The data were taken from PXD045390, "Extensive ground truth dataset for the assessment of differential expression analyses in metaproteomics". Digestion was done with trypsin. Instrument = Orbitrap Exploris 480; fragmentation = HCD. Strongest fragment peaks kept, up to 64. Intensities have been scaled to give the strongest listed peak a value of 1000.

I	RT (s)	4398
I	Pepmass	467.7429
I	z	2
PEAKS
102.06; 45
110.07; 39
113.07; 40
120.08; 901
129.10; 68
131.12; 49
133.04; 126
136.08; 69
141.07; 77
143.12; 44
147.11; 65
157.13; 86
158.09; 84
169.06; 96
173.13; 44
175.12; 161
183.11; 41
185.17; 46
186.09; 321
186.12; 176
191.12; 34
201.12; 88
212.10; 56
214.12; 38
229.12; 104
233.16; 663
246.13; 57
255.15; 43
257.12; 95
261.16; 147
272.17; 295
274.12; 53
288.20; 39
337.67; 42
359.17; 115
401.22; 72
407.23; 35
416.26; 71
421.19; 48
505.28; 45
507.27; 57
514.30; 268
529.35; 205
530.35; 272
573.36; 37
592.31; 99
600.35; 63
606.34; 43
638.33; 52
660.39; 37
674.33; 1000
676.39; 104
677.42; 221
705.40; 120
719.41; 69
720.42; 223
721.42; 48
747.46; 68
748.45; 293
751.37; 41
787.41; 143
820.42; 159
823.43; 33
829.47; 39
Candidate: FLC[+57.0215]LEPR [very strong]
PTMs: carbamidomethylation on C3; Elemental formula: C42H67N11O11S; Theoretical neutral mass: 933.4742 Da; Error: -3.2 ppm; Share of listed intensity explained: 49%; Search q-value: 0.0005; Precursor neutral mass: 933.471 Da; Order taken from the database: none
Peak identities: {"102.06": "Imm-E", "120.08": "Imm-F", "133.04": "Imm-C(cam)", "158.09": "y1-NH3", "175.12": "y1", "233.16": "a2", "246.13": "int(LC[+57.0215]-CO)", "255.15": "y2-NH3", "261.16": "b2", "272.17": "y2", "274.12": "int(LC[+57.0215])", "337.67": "y5²⁺", "401.22": "y3", "421.19": "b3", "514.30": "y4", "674.33": "y5", "787.41": "y6"}